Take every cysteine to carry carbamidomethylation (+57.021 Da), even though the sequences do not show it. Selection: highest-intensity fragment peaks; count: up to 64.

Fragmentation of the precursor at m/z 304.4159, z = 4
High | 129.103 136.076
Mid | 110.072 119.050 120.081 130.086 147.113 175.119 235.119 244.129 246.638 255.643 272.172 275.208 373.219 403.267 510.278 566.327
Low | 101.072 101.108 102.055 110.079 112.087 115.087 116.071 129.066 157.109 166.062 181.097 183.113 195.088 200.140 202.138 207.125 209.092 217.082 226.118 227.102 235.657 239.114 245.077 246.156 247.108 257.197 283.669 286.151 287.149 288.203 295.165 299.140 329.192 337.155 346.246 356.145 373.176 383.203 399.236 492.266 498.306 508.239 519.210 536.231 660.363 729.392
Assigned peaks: 147.113 y1 +K, 275.208 y2 +K, 346.246 y3 +A, 403.267 y4 +G, 202.138 y4++, 566.327 y5 +Y, 283.669 y5++, 729.392 y6 +Y, 129.103 y1-H2O, 130.086 y1-NH3, 257.197 y2-H2O, 235.119 b4-NH3++, 101.108 K immonium, 102.055 E immonium, 136.076 Y immonium
Peptide call: LKDEYYGAKK - confident, 99%
PTMs: none
Precursor mass error: +0.2 ppm
Matched intensity: 54%
Bond coverage: 6 of 9
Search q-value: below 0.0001
Measured neutral mass: 1213.634 Da

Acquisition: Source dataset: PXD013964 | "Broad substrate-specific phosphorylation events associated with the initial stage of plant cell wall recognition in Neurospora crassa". Sample: Neurospora crassa. The sample: strain: FGSC 2489; genotype: wild type; medium: Vogel's salts, pre-grown on 2% sucrose; treatment: D-galacturonic acid + L-rhamnose; dose: 1 mM each; time: 2 minute. Cleaved with trypsin. The instrument in this experiment was Q Exactive.